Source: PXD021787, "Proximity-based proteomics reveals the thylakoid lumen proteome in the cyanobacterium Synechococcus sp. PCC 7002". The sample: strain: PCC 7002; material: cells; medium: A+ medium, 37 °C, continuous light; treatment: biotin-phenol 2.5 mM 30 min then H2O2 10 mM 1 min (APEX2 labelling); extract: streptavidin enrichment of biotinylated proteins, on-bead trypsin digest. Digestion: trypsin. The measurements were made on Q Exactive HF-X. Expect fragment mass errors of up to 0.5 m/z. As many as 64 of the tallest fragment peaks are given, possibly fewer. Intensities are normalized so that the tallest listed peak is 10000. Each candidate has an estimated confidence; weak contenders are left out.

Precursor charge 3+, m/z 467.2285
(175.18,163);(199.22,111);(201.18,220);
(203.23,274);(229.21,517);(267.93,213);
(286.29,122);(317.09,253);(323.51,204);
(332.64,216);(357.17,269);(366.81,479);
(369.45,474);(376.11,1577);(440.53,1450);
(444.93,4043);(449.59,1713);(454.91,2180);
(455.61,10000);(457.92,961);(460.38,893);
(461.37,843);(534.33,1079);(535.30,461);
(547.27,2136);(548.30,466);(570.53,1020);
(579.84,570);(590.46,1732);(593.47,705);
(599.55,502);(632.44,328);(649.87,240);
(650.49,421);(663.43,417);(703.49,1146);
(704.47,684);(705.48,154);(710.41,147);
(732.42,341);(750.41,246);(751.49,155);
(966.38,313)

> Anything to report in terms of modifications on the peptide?
No.

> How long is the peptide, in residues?
13 residues in total.

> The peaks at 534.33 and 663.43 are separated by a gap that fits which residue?
A gap of 129.10 fits glutamate (E), residue mass 129.04.

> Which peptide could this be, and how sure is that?
TTNVSFSESATQK (very high, 99%)

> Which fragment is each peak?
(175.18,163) a(2);(199.22,111) ?;(201.18,220) ?;
(203.23,274) b(2);(229.21,517) ?;(267.93,213) y(5)^2;
(286.29,122) ?;(317.09,253) ?;(323.51,204) ?;
(332.64,216) ?;(357.17,269) ?;(366.81,479) y(7)-18^2;
(369.45,474) b(7)^2;(376.11,1577) y(3) or y(7)^2;(440.53,1450) y(8)-18^2;
(444.93,4043) ?;(449.59,1713) y(8)^2;(454.91,2180) ?;
(455.61,10000) ?;(457.92,961) ?;(460.38,893) ?;
(461.37,843) ?;(534.33,1079) y(5);(535.30,461) y(5) M+1;
(547.27,2136) ?;(548.30,466) ?;(570.53,1020) ?;
(579.84,570) ?;(590.46,1732) y(11)-18^2;(593.47,705) ?;
(599.55,502) y(11)^2;(632.44,328) b(6)-18;(649.87,240) y(12)^2;
(650.49,421) b(6);(663.43,417) y(6);(703.49,1146) ?;
(704.47,684) ?;(705.48,154) ?;(710.41,147) ?;
(732.42,341) y(7)-18;(750.41,246) y(7);(751.49,155) y(7) M+1;
(966.38,313) ?